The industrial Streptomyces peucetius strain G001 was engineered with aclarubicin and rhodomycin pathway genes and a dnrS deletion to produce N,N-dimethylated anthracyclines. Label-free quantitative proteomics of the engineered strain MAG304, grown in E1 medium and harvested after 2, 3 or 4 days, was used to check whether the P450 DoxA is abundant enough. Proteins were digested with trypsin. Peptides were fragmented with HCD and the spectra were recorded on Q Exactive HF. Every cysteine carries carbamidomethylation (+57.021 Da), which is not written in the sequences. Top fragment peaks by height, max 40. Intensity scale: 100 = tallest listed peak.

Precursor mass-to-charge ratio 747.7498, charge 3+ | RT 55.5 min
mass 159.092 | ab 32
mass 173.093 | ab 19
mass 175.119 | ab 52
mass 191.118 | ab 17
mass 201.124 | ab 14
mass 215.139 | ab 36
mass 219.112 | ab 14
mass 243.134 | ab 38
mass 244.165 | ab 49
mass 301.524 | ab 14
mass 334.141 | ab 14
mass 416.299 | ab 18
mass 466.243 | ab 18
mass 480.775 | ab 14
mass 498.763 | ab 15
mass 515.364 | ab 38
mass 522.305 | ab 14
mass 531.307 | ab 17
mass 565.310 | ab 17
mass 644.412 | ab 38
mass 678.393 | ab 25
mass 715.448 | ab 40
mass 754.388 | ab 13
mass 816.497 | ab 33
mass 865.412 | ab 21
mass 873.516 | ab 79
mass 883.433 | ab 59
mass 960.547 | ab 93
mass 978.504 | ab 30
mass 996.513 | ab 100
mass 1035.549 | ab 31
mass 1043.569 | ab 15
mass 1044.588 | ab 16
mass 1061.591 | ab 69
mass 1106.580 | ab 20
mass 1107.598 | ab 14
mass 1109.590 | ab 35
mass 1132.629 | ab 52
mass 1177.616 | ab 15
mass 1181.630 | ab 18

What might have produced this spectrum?
* ELVAHGFELLATSGTAEVLKR, secure

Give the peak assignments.
173.093 → int AT
175.119 → y(1)
215.139 → a(2)
243.134 → b(2)
334.141 → int GFE
416.299 → y(3)
480.775 → y(9)²⁺
498.763 → b(9)²⁺
515.364 → y(4)
522.305 → y(10)-H2O²⁺
531.307 → y(10)²⁺
644.412 → y(5)
715.448 → y(6)
754.388 → b(7)
816.497 → y(7)
865.412 → b(8)-H2O
873.516 → y(8)
883.433 → b(8)
960.547 → y(9)
978.504 → b(9)-H2O
996.513 → b(9)
1043.569 → y(10)-H2O
1044.588 → y(10)-NH3
1061.591 → y(10)
1109.590 → b(10)
1132.629 → y(11)